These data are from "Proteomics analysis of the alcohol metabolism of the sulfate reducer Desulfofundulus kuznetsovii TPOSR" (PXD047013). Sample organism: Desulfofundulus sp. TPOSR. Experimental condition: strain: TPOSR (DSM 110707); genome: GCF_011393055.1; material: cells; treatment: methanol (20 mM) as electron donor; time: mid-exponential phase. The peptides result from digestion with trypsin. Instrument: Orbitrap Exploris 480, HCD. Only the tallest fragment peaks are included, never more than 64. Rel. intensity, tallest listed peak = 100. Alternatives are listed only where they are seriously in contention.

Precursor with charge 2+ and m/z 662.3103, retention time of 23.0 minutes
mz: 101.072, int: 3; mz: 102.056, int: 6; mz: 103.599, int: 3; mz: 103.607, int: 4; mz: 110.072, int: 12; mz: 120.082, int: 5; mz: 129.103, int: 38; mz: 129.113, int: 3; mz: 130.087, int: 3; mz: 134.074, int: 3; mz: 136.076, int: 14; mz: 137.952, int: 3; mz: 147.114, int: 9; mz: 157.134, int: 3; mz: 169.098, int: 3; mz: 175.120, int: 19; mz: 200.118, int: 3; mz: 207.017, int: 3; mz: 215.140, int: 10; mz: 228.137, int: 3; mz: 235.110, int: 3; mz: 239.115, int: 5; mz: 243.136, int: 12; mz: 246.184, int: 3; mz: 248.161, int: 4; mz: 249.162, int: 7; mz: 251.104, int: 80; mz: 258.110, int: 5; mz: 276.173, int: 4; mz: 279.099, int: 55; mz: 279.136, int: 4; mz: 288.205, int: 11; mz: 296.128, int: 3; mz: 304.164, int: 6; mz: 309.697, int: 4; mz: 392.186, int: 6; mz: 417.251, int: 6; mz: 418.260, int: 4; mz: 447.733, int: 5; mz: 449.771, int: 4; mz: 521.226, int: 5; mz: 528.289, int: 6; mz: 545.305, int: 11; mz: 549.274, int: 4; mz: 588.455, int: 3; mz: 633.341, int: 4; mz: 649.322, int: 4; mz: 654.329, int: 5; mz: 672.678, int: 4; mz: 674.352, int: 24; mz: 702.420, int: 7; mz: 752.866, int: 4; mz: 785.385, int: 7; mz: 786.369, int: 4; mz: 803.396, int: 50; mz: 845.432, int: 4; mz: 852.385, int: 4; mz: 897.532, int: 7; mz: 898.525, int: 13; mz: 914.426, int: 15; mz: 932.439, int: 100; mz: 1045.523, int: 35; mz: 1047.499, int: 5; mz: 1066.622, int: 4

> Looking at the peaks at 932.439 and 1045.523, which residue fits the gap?
The two peaks differ by 113.084; this matches leucine or isoleucine (L/I), residue mass 113.084.

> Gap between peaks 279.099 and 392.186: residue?
The spacing comes out at 113.087. That corresponds to leucine or isoleucine (L/I), residue mass 113.084.

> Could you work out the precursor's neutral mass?
Mass (neutral) 1322.606 Da, computed as (m/z − 1.00728) × 2.

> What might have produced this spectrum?
DYIEEEQLER (confident, 99%)

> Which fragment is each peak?
y7 = 932.439, a2 = 251.104, b2 = 279.099, y6 = 803.396, y8 = 1045.523, y5 = 674.352, y1 = 175.120, y7-H2O = 914.426, imm(Y) = 136.076, internal IE = 243.136, y4 = 545.305, internal IE-CO = 215.140, y6-H2O = 785.385, imm(E) = 102.056, y3 = 417.251, b3 = 392.186, y2 = 304.164, internal EQ = 258.110, b4 = 521.226, y6-NH3 = 786.369, imm(R) = 129.113, imm(Q) = 101.072

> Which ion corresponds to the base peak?
m/z 932.439 is due to y7, that is, the last 7 residues (EEEQLER), charge 1+.

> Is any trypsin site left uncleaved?
The peptide contains none.

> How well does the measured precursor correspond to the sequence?
From the calculated m/z, 662.3068, an error of +5.3 ppm follows.